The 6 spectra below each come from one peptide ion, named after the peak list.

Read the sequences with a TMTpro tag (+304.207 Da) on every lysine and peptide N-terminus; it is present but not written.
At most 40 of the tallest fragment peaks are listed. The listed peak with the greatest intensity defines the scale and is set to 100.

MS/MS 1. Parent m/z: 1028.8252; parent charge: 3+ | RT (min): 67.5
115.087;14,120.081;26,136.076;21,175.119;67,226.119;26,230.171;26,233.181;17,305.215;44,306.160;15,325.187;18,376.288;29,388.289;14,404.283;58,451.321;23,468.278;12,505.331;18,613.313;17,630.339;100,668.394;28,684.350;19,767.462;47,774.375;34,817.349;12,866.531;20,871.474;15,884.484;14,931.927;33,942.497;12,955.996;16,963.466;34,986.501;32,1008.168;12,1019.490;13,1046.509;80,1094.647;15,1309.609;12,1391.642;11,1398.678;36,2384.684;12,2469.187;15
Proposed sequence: VTYVVLDEADRM[+15.9949]FDM[+15.9949]GFEPQVMR (0.90)
Protein: Probable ATP-dependent RNA helicase DDX46 (DDX46, Q7L014) | Residues: 523-545 | Order not shown by the fragments: L6-D7, E8-M15, G16-E18, P19-V21
Assignments: 630.339 = y5, 1046.509 = y9-CH4SO, 175.119 = y1, 404.283 = b1, 767.462 = b4, 305.215 = whole tag, 963.466 = y8, 376.288 = a1, 668.394 = b3, 120.081 = immonium F, 226.119 = PQ internal, 136.076 = immonium Y, 866.531 = b5, 505.331 = b2, 325.187 = PQV internal, 613.313 = y5-NH3, 306.160 = y2, 1094.647 = b7

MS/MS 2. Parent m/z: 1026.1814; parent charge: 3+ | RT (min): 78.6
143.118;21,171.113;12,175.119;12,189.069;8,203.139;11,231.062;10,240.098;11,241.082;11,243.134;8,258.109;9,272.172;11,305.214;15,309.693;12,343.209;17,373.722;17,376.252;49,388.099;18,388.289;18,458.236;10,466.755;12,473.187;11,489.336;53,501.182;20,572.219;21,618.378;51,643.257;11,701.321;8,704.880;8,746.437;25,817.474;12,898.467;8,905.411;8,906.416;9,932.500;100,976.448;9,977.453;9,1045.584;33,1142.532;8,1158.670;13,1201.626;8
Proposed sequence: AIEQADLLQEEDESPRSVLEEMGLA (0.90)
Protein: AP-1 complex subunit sigma-1A (AP1S1, P61966) | Residues: 134-158 | Order not shown by the fragments: Q9-S14, P15-G23, L24-A25
Assignments: 932.500 = b6, 489.336 = b2, 618.378 = b3, 376.252 = b1, 1045.584 = b7, 746.437 = b4, 143.118 = GL-CO internal, 343.209 = RSV internal, 305.214 = whole tag, 1158.670 = b8, 171.113 = GL internal, 817.474 = b5, 203.139 = y2, 240.098 = EQ-H2O internal, 258.109 = EQ internal, 1201.626 = y11, 189.069 = MG internal, 243.134 = IE internal

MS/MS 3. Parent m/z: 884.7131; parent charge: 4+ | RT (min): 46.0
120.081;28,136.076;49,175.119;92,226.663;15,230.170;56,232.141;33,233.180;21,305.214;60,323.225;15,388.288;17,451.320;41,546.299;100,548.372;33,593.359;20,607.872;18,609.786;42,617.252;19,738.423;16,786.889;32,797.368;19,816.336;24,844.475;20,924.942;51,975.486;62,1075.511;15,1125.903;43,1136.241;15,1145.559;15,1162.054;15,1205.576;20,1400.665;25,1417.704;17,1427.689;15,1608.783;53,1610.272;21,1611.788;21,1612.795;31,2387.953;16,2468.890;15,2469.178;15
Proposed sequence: KYGGISTASVDFEQPTRDGLGSDNIGSR (0.90)
Protein: RNA-binding protein 10 (RBM10, P98175) | Residues: 837-864 | Order not shown by the fragments: K1-S6, T7-A8, S9-D11, F12-E13, Q14-D18, G19-D23, N24-S27
Assignments: 546.299 = y5, 175.119 = y1, 975.486 = y10, 305.214 = whole tag, 924.942 = y17 2+, 136.076 = immonium Y, 786.889 = y15 2+, 120.081 = immonium F, 844.475 = b11 2+, 607.872 = b6 2+, 1427.689 = y14-NH3, 1075.511 = y20 2+

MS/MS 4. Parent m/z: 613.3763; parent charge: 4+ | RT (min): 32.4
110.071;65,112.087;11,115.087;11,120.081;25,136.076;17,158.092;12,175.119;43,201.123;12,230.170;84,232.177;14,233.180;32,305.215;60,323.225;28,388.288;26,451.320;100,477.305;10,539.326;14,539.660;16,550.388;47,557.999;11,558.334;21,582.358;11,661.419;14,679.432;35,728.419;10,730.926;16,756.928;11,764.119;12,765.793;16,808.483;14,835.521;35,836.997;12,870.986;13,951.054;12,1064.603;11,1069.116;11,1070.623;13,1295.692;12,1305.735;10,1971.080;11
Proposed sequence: KKMEADGVEVK (0.99)
Protein: Protein Red (IK, Q13123) | Residues: 543-553 | Order not shown by the fragments: K1-E4, A5-D6
Assignments: 451.320 = y1, 305.215 = whole tag, 550.388 = y2, 835.521 = y5, 679.432 = y3, 558.334 = b7 3+, 539.660 = b6 3+ isotope, 539.326 = b6 3+, 661.419 = y3-H2O, 808.483 = b6 2+, 836.997 = b7 2+, 951.054 = b9 2+, 477.305 = b4 3+

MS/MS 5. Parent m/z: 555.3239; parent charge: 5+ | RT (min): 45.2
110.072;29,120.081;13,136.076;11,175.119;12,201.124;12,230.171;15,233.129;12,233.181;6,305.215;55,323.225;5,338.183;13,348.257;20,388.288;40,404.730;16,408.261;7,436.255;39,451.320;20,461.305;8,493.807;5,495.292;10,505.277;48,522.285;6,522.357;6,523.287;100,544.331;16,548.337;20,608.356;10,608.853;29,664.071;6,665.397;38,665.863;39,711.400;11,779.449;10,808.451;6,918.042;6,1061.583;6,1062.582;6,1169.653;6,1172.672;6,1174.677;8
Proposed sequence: MSPYKDILETHLREK (0.99)
Protein: DNA-dependent protein kinase catalytic subunit (PRKDC, P78527) | Residues: 1408-1422 | Order not shown by the fragments: P3-Y4, D6-I7, H11-E14
Assignments: 523.287 = b2, 305.215 = whole tag, 505.277 = b2-H2O, 436.255 = b1, 665.397 = y8 2+, 608.853 = y7 2+, 110.072 = immonium H, 548.337 = KD internal, 451.320 = y1, 544.331 = y6 2+, 136.076 = immonium Y, 711.400 = YKD internal, 779.449 = y10 2+, 495.292 = a2, 608.356 = b5 2+, 408.261 = a1, 808.451 = PYKD internal, 664.071 = y11 3+, 493.807 = y5 2+

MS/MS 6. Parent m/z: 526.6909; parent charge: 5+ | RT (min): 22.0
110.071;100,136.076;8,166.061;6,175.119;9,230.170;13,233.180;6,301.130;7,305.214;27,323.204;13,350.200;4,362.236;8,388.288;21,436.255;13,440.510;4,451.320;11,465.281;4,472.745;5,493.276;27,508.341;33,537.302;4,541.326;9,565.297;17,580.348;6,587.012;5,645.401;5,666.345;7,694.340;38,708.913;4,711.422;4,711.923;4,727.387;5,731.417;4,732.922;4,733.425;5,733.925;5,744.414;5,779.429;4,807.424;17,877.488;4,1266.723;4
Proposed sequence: MEELHNQEM[+15.9949]QKRK (0.99)
Protein: Splicing factor, proline- and glutamine-rich (SFPQ, P23246) | Residues: 549-561 | Order not shown by the fragments: N6-R12
Assignments: 110.071 = immonium H, 694.340 = b3, 305.214 = whole tag, 807.424 = b4, 565.297 = b2, 436.255 = b1, 451.320 = y1, 666.345 = a3, 472.745 = b5 2+, 537.302 = a2, 779.429 = a4

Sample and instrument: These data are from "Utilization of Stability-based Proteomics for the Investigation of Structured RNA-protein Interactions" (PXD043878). Organism(s): Homo sapiens. Sample details: strain: LNCaP; material: nuclear lysate. The enzyme used for digestion was trypsin. The fragmentation method was HCD, and the measurements were made on Orbitrap Exploris 480.